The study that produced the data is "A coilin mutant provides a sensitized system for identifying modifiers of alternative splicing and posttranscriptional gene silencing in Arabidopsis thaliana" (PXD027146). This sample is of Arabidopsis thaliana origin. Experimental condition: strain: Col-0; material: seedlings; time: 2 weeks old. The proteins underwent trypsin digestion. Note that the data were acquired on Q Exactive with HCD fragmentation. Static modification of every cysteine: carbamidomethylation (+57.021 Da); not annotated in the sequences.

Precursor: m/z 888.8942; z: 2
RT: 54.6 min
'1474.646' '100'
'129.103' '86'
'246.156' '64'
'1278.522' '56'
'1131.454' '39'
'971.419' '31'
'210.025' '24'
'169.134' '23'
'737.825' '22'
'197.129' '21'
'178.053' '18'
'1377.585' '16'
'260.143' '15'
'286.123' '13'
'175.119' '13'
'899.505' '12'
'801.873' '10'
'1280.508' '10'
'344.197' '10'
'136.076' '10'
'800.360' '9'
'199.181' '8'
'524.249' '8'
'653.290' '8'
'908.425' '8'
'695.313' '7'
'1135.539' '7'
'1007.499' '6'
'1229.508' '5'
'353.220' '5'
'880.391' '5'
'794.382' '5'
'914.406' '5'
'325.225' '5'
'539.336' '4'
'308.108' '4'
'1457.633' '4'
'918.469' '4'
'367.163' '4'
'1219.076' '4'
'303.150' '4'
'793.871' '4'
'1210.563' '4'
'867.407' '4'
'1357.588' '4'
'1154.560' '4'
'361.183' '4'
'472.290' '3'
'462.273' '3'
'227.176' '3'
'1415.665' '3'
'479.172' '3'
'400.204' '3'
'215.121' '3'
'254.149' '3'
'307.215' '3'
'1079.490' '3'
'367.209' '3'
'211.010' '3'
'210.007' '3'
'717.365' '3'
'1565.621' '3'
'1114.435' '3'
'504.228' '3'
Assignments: 175.12: y1 | 246.16: y2 | 361.18: y3 | 524.25: y4 | 653.29: y5 | 800.36: y6 | 914.41: y7 | 971.42: y8 | 1131.45: y9 | 1278.52: y10 | 1377.59: y11 | 1474.65: y12 | 737.83: y12^2+ | 801.87: y13^2+ | 303.15: b2 | 400.20: b3 | 1114.44: y9-NH3 | 286.12: b2-NH3 | 880.39: precursor-NH3^2+ | 169.13: int. PV-CO | 197.13: int. PV | 308.11: int. FC | 325.23: int. KPV | 344.20: int. PVF | 472.29: int. KPVF | 479.17: int. FCGN | 504.23: int. PVFC | 136.08: imm(Y)
Proposed sequence: (carb)-MKPVFCGNFEYDAR
Est. probability: 85%
Modifications: carbamylation on the N-terminus
Formula: C78H113N21O23S2
Theoretical neutral mass: 1775.7760 Da
Precursor error: -1.2 ppm
Cleavages seen: 13 of 13
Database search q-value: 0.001
Residues whose order the peaks leave open: none